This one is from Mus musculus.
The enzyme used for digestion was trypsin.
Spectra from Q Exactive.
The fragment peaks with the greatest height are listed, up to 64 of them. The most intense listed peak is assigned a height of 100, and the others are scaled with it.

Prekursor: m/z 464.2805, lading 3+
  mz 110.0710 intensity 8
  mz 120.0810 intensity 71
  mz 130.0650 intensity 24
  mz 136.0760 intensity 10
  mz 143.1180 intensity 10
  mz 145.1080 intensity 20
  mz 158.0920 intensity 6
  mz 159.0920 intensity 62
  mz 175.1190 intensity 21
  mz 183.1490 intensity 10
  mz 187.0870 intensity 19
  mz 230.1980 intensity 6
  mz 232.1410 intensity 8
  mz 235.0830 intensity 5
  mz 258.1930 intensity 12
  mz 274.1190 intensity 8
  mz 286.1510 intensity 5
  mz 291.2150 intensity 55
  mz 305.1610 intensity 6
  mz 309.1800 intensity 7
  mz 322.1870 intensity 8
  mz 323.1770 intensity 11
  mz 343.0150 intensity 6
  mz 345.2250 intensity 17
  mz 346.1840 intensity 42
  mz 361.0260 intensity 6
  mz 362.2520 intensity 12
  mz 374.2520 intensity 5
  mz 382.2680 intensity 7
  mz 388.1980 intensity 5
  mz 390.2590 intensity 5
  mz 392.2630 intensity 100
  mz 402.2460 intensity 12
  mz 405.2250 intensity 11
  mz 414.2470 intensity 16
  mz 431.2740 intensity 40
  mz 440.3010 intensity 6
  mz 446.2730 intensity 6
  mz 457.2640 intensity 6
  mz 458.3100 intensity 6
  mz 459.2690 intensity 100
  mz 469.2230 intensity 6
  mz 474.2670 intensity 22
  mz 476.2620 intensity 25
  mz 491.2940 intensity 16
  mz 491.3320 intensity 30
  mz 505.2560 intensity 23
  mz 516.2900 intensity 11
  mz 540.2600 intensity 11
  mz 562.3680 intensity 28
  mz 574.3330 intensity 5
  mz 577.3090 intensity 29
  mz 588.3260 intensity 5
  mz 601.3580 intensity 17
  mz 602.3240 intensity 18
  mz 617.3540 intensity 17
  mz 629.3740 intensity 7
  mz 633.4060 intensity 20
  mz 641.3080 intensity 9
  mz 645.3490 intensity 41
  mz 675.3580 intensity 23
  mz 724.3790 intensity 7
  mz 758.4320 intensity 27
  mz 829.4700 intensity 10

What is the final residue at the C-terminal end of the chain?
K, that is, lysine.

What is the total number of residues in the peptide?
10 residues in total.

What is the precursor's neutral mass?
1389.820 Da, calculated as (m/z − 1.00728) × 3.

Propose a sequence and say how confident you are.
[iTRAQ4plex]-SNIWLAAVTK[iTRAQ4plex] (0.99)

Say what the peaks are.
145.11 whole tag; 159.09 imm(W); 232.14 b1; 291.22 y1; 346.18 b2; 374.25 y2-H2O; 392.26 y2; 431.27 a3; 459.27 b3; 491.33 y3; 562.37 y4; 617.35 a4; 633.41 y5; 645.35 b4; 758.43 b5; 829.47 b6

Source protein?
AP-2 complex subunit mu (Ap2m1, P84091), residues 61 to 70.

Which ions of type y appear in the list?
y1, y2, y3, y4 and y5.